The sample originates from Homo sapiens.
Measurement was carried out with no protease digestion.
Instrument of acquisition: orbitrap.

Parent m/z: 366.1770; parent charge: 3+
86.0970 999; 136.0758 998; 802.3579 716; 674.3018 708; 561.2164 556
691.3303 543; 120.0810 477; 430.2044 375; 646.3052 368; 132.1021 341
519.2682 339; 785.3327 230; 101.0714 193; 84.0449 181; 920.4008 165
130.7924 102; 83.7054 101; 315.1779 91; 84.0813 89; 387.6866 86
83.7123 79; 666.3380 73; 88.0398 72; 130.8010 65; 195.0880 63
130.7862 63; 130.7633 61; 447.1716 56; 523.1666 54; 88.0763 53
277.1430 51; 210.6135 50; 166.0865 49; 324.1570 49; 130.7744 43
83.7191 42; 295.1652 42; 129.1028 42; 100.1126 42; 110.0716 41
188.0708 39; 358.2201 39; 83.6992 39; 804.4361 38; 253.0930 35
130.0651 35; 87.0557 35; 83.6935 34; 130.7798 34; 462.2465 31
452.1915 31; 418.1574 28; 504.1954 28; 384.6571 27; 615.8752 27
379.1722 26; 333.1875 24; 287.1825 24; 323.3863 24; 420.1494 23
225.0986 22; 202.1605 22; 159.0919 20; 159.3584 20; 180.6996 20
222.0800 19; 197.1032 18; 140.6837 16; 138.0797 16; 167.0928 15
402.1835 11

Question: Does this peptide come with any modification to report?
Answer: No reportable modification.

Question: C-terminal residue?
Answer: L/I (leucine or isoleucine).

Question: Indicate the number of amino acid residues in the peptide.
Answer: Number of residues: 9.

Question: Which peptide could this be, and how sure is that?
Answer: GHDHNLQYL 0.99

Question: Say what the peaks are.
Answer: Imm-L/I = 86.0970; Imm-Y = 136.0758; b7+ = 802.3579; b6+ = 674.3018; b5+ = 561.2164; a6+ = 646.3052; y1+ = 132.1021; b7-NH3+ = 785.3327; Imm-Q = 101.0714; Imm-Q-NH3 = 84.0449; Imm-D = 88.0398; b2+ = 195.0880; b4+ = 447.1716; y2+ = 295.1652; Imm-H = 110.0716; internal-HD = 253.0930; Imm-N = 87.0557; internal-HDHN = 504.1954; internal-HD-CO = 225.0986; a2+ = 167.0928